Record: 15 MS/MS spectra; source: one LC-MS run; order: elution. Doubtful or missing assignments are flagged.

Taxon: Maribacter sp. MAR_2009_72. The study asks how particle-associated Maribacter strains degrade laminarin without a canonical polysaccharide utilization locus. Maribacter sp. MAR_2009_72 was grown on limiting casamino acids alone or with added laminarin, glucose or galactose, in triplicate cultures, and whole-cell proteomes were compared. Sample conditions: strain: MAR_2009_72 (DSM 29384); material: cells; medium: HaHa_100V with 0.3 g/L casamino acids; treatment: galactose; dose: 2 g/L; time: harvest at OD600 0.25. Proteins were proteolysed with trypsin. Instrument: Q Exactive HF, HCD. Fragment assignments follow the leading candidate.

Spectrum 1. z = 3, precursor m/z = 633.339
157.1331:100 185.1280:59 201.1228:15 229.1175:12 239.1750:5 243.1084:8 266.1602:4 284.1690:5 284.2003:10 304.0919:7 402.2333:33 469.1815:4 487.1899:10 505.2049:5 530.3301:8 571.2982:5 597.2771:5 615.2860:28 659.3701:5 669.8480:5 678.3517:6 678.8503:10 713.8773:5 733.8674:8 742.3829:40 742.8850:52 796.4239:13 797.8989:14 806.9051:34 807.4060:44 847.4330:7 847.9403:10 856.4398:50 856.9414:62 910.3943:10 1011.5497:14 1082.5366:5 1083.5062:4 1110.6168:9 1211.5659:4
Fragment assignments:
157.13	a2
856.94	y16^2+ 13C
185.13	b2
742.89	y14^2+ 13C
856.44	y16^2+
807.41	y15^2+ 13C
742.38	y14^2+
806.91	y15^2+
402.23	y4
201.12	y2-NH3
797.90	y15-H2O^2+
1011.55	y9
796.42	y7
229.12	int. VE
847.94	y16-NH3^2+
678.85	y12^2+ 13C
284.20	b3
1110.62	y10
530.33	y5
733.87	y14-NH3^2+
243.11	int. GAN
847.43	y16-H2O^2+
678.35	y12^2+
571.30	y16^3+
669.85	y12-NH3^2+
713.88	y13^2+
659.37	y6
266.16	int. KH
ID: AIVEGANMVSKHEKPSAK as its M+2 isotope
Chance of being right: 0.99
Also possible: n/a

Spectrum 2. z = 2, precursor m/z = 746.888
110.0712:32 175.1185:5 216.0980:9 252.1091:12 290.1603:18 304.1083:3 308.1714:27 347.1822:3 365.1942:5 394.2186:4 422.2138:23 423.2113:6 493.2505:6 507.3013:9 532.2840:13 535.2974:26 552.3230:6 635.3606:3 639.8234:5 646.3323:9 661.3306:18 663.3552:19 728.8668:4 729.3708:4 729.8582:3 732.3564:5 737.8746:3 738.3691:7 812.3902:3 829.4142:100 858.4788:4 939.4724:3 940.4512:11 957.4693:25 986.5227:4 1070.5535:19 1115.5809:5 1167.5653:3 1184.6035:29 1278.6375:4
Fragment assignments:
829.41	y8
110.07	Imm-H
1184.60	y11
308.17	b3
535.30	b5
957.47	y9
422.21	b4
663.36	b6
1070.55	y10
290.16	b3-H2O
661.33	y6
532.28	y5
252.11	int. HN
940.45	y9-NH3
646.33	b6-NH3
507.30	a5
493.25	int. HNLQ
732.36	y7
365.19	int. LHN
175.12	y1
394.22	a4
939.47	y9-H2O
1167.57	y11-NH3
812.39	y8-NH3
737.87	p-NH3^2+
635.36	a6
ID: GLHNLQPAEGSVNR as its M+1 isotope
Chance of being right: 0.99
Also possible: n/a

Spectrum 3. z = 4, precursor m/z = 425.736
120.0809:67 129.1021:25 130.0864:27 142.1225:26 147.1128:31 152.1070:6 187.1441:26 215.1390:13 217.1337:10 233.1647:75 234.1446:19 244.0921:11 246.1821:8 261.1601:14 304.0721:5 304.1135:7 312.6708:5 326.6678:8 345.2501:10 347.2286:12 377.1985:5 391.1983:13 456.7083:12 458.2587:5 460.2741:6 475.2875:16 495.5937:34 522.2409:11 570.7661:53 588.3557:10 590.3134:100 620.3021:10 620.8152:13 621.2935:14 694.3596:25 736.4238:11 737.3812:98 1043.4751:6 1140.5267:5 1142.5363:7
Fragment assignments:
120.08	Imm-F
495.59	y12^3+
147.11	y1
130.09	y1-NH3
187.14	a2
129.10	y1-H2O
694.36	y11^2+
215.14	b2
345.25	y3
246.18	y2
460.27	y4
ID: ITPFNRHEMLDVVK as its M+1 isotope
Chance of being right: 0.90
Also possible: n/a

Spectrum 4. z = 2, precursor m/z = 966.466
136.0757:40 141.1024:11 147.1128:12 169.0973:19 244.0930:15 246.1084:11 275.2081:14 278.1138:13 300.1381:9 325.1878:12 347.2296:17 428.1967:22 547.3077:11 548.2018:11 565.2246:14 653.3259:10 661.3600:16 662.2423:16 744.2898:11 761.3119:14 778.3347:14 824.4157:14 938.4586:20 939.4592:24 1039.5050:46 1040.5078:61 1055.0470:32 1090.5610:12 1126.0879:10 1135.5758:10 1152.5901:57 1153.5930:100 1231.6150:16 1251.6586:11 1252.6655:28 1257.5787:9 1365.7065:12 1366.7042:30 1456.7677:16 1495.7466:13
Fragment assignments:
1153.59	y10 13C
1040.51	y9 13C
1152.59	y10
1039.51	y9
136.08	Imm-Y
1366.70	y12 13C
1252.67	y11 13C
939.46	y8 13C
938.46	y8
347.23	y3
662.24	b6-NH3
244.09	int. NE
565.22	b5
761.31	b7-NH3
778.33	b7
824.42	y7
278.11	int. YN
1365.71	y12
147.11	y1
547.31	y5
1251.66	y11
548.20	b5-NH3
ID: TGYNENVLTNYNAESIK as its M+2 isotope
Chance of being right: 0.99
Also possible: n/a

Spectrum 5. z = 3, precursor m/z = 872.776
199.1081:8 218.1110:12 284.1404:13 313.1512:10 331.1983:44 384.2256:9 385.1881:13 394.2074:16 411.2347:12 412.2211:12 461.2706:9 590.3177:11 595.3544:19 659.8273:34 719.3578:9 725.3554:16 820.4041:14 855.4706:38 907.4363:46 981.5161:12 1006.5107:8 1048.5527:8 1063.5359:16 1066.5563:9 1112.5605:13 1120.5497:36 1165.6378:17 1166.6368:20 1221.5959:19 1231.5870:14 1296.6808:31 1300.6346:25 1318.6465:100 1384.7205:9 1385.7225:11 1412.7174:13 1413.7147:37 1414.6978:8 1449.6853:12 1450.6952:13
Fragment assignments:
1318.65	y13
907.44	y8
1120.55	y11
659.83	y13^2+
1296.68	b12
1300.63	y13-H2O
1166.64	b11 13C
1221.60	y12
595.35	b6
1165.64	b11
725.36	y14^2+
1063.54	y10
820.40	y7
385.19	int. PWT
284.14	int. PW
1450.70	y14 13C
411.23	int. KGPQ
1449.69	y14
412.22	int. PTGGV
590.32	y5
313.15	int. PTGG
1066.56	b10
719.36	y6
461.27	y4
1006.51	y9
1048.55	b10-H2O
199.11	int. PT
ID: AIKGPQPWTSVMPTGGVSTEESNLK as its M+2 isotope
Chance of being right: 0.99
Also possible: n/a

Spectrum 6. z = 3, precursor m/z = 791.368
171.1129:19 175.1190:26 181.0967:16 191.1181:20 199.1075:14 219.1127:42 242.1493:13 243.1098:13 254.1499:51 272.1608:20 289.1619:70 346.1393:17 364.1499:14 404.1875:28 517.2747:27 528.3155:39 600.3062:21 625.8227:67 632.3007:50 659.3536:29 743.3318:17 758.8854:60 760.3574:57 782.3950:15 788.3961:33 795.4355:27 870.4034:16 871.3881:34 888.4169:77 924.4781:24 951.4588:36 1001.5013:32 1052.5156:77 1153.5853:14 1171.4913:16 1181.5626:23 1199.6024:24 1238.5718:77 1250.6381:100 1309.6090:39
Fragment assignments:
888.42	y7
289.16	y2
760.36	y6
632.30	y5
871.39	y7-NH3
1001.50	y8
404.19	y3
517.27	y4
175.12	y1
1199.60	y10
600.31	y10^2+
743.33	y6-NH3
346.14	b3-H2O
870.40	y7-H2O
1171.49	b10
364.15	b3
ID: FSELNQYSSDPTLQQDIDNR as its M+2 isotope
Chance of being right: 0.99
Also possible: n/a

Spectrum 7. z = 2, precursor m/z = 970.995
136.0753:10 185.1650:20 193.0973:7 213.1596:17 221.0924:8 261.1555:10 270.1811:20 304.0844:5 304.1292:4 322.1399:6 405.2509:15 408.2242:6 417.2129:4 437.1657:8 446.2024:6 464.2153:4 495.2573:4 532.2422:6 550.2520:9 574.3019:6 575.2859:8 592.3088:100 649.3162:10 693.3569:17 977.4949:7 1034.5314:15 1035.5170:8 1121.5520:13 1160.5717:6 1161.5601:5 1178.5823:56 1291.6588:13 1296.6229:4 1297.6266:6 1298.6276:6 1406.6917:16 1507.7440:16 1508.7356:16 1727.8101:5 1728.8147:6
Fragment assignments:
592.31	y5
1178.58	y12
185.17	a2
270.18	b3
213.16	b2
693.36	y6
1508.74	y15 13C
1406.69	y14
1507.74	y15
1034.53	y10
1121.55	y11
1291.66	y13
649.32	b6
136.08	Imm-Y
261.16	y2
575.29	y5-NH3
437.17	int. GYTD
221.09	int. GY
193.10	int. GY-CO
977.49	y9
1160.57	y12-H2O
574.30	y5-H2O
446.20	int. PSFN
1728.81	y17 13C
408.22	y3
322.14	int. GYT
1161.56	y12-NH3
1727.81	y17
304.13	int. GYT-H2O
495.26	y4
ID: VLGYTDIGSGGNLTPSFNK as its M+1 isotope
Chance of being right: 0.99
Also possible: n/a

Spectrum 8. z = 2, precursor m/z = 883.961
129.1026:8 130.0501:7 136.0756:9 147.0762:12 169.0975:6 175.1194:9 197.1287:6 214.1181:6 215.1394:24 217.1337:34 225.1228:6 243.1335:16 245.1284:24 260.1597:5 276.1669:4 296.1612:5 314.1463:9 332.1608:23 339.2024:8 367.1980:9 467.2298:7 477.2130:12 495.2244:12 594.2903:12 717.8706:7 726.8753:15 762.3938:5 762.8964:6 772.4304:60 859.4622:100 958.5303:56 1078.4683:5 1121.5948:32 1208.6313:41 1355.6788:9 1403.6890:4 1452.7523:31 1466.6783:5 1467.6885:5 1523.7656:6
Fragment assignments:
859.46	y8
772.43	y7
958.53	y9
1208.63	y11
217.13	int. PF-CO
1121.59	y10
1452.75	y13
215.14	a2
245.13	int. PF
332.16	int. PFS
243.13	b2
726.88	y13^2+
495.22	int. PFSY
594.29	int. PFSYV
1355.68	y12
136.08	Imm-Y
175.12	y1
717.87	y13-H2O^2+
1523.77	y14
169.10	int. AP
762.90	y14^2+ 13C
225.12	b2-H2O
762.39	y14^2+
296.16	b3-H2O
276.17	y2
ID: EIAPFSYVSPTGQITR as its M+1 isotope
Chance of being right: 0.99
Also possible: n/a

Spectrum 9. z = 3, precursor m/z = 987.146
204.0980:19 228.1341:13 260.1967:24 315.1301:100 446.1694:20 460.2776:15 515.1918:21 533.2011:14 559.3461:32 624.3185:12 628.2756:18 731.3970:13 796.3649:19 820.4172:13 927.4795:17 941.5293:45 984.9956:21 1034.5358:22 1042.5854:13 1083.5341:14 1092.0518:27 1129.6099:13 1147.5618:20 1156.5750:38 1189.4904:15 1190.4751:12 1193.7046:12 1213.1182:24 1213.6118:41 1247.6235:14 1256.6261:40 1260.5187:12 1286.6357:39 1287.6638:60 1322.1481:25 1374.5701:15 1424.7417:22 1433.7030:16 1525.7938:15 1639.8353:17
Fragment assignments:
315.13	b3
1287.66	y13
941.53	y9
1213.61	y12-NH3
1256.63	y24^2+
1156.58	y22^2+
559.35	y5
1092.05	y21^2+
1322.15	y25^2+
260.20	y2
1213.12	y23^2+
1424.74	y14
1034.54	y20^2+
515.19	b5-H2O
985.00	y19^2+
1147.56	y22-H2O^2+
446.17	b4
628.28	b6-H2O
1639.84	y16
927.48	y18^2+
460.28	y4
1525.79	y15
1247.62	y24-H2O^2+
1083.53	y21-NH3^2+
533.20	b5
228.13	int. IN
731.40	y7
820.42	y16^2+
1042.59	y10
1129.61	y11
ID: DAQMSIEDVDTINTHGTSTPLGDVAELK as its M+2 isotope
Chance of being right: 0.99
Also possible: n/a

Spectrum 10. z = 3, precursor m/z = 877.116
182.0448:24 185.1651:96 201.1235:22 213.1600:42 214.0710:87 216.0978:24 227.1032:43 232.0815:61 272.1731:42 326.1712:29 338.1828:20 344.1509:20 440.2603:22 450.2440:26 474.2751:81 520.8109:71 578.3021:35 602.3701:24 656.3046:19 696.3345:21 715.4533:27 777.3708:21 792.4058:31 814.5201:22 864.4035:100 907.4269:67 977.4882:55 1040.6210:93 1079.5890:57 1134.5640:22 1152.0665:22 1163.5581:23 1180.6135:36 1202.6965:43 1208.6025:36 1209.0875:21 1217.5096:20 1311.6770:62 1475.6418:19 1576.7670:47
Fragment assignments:
185.17	a2
1040.62	y9
474.28	y4
520.81	y9^2+
213.16	b2
1208.60	y21^2+
326.17	int. DLP
715.45	y6
602.37	y5
814.52	y7
1475.64	b13
ID: VIN(+0.98)DDDIAKNM(+15.99)NDLPEVLKPMVK as its M+1 isotope
Chance of being right: 0.30
Also possible: VINDDDIAKNM(+15.99)N(+0.98)DLPEVLKPMVK as its M+1 isotope (0.30); VINDDDIAKN(+0.98)M(+15.99)NDLPEVLKPMVK as its M+1 isotope (0.25)

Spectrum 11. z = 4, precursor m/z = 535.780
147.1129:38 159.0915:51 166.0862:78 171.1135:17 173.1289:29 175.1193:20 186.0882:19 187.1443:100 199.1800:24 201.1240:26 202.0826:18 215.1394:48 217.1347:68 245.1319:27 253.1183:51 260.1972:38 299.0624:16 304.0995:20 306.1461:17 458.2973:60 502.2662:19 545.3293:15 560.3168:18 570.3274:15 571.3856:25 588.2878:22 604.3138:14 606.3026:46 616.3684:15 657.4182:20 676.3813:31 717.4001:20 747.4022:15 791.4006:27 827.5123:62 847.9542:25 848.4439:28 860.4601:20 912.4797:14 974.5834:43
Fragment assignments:
147.11	y1
260.20	y2
676.38	y10^2+
173.13	a2
791.40	y12^2+
201.12	b2
847.95	y13^2+
717.40	y5
570.33	y4
912.48	y14^2+
ID: LSNEIDDLRDHIFYFIK as its M+2 isotope
Chance of being right: 0.98
Also possible: n/a

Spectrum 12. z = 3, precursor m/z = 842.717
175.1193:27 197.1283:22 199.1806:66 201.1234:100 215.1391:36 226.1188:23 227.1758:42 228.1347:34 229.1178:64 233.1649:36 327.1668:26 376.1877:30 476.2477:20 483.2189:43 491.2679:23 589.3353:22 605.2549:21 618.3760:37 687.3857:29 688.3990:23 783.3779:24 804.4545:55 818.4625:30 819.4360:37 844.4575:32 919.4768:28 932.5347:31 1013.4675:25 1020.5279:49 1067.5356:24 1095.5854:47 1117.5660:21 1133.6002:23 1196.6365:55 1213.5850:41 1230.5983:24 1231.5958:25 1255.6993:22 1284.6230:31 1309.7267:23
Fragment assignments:
819.44	y7
688.40	y6
589.34	y5
476.25	y4
ID: MFKDMIDYFDEGDVMVLNNTK as its M+1 isotope
Chance of being right: 0.60
Also possible: something unlisted (0.40)

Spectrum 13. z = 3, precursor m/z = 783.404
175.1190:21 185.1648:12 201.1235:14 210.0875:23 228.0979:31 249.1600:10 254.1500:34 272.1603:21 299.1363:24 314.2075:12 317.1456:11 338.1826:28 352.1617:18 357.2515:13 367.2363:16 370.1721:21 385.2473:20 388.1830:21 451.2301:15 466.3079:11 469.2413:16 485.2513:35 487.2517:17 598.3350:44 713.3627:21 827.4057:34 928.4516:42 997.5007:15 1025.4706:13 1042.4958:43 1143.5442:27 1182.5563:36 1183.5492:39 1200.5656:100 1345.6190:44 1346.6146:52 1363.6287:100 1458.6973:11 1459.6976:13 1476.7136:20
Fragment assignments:
1200.57	y10
1363.63	y11
1346.61	y11-NH3
1345.62	y11-H2O
598.34	y4
1042.50	y8
928.45	y7
1183.55	y10-NH3
1182.56	y10-H2O
485.25	y3
827.41	y6
254.15	int. LAS-H2O
228.10	b3-H2O
338.18	y2
1143.54	y9
299.14	b4-H2O
713.36	y5
388.18	b5
175.12	y1
272.16	int. LAS
370.17	b5-H2O
1476.71	y12
385.25	int. LASL
487.25	b6
469.24	b6-H2O
201.12	int. SL
1459.70	y12-NH3
1025.47	y8-NH3
314.21	int. SLI
317.15	b4
1458.70	y12-H2O
ID: GSTAAVLASLIYGTNTNDLFYR as its M+1 isotope
Chance of being right: 0.99
Also possible: n/a

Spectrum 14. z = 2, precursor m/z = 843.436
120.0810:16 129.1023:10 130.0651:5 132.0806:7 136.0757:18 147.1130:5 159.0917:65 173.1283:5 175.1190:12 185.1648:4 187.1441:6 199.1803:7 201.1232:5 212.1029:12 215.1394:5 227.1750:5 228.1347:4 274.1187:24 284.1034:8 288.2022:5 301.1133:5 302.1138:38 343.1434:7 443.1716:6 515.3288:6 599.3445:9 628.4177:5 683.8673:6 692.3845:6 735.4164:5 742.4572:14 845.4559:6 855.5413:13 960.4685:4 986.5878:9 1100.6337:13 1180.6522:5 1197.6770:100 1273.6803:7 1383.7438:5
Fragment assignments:
1197.68	y10
159.09	Imm-W
302.11	b2
274.12	a2
742.46	y6
855.54	y7
1100.63	y9
175.12	y1
212.10	int. PN
599.34	y10^2+
986.59	y8
284.10	b2-H2O
343.14	int. PNM
199.18	int. IL-CO
683.87	y11-NH3^2+
515.33	y4
692.38	y11^2+
288.20	y2
1180.65	y10-NH3
1383.74	y11
628.42	y5
227.18	int. IL
228.13	int. LN
ID: DWWPNMLNLNILR as its M+1 isotope
Chance of being right: 0.99
Also possible: n/a

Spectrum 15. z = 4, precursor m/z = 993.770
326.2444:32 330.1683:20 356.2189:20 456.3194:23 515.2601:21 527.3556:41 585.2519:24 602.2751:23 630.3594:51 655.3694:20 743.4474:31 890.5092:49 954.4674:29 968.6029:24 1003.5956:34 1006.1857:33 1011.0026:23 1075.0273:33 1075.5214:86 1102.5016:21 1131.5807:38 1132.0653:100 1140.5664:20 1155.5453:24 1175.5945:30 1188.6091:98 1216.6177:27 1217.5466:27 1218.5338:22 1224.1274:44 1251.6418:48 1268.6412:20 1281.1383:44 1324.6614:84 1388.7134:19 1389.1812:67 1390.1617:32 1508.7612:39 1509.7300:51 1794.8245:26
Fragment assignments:
527.36	y5
1508.76	y27^2+
1006.19	y27^3+
326.24	b3
456.32	y4
1388.71	y12
ID: LVILEEAWPFGNVATEITYHVQAHAFDYLDAPIVK as its M+2 isotope
Chance of being right: 0.60
Also possible: something unlisted (0.40)